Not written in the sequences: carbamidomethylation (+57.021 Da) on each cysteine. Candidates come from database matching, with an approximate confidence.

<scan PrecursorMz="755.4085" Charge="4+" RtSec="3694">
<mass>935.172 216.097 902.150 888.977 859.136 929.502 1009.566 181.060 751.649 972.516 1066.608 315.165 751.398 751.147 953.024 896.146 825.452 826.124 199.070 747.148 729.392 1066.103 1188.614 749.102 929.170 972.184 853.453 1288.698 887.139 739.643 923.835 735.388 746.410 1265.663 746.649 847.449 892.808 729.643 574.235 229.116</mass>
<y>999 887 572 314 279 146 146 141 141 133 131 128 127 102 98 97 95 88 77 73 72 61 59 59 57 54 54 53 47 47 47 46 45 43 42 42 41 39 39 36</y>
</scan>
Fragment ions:
| m/z | ion |
|---|---|
| 199.070 | b2-NH3+ |
| 216.097 | b2+ |
| 229.116 | internal-VE |
| 315.165 | b3+ |
| 746.410 | y6+ |
| 751.147 | parent-NH3++++ |
| 751.398 | parent-NH3++++ 13C |
| 751.649 | parent-NH3++++ 13C2 |
| 825.452 | y22+++ |
| 859.136 | y23+++ |
| 888.977 | y16++ |
| 902.150 | y24+++ |
| 935.172 | y25+++ |
| 953.024 | y17++ |
| 1009.566 | y18++ |
| 1066.103 | y19++ |
| 1066.608 | y19++ 13C |
| 1188.614 | y10+ |
Best candidate: SQVETDDLILKPGVVHVIDVDRGEEKK
ID confidence: good, 90%
Alternative assignments: -
Mods: none | Intensity explained: 75% | Bonds covered: 10 of 26 | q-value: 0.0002 | Protein's organism: Homo sapiens | Measured neutral mass: 3017.605 Da | Stretches of unproven order: S1-Q2, D6-L8, P12-V17, I18-D21, R22-K27

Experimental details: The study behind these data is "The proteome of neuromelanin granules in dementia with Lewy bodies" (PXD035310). Organism: Homo sapiens. Exploratory study of the proteome of neuromelanin granules and the surrounding substantia nigra tissue, isolated by laser microdissection from post-mortem brains of dementia with Lewy bodies cases and healthy controls. Global label-free data-dependent proteomics was validated by targeted parallel reaction monitoring. Proteolytic enzyme: trypsin. Precursors were fragmented using HCD; instrument: Orbitrap Fusion Lumos.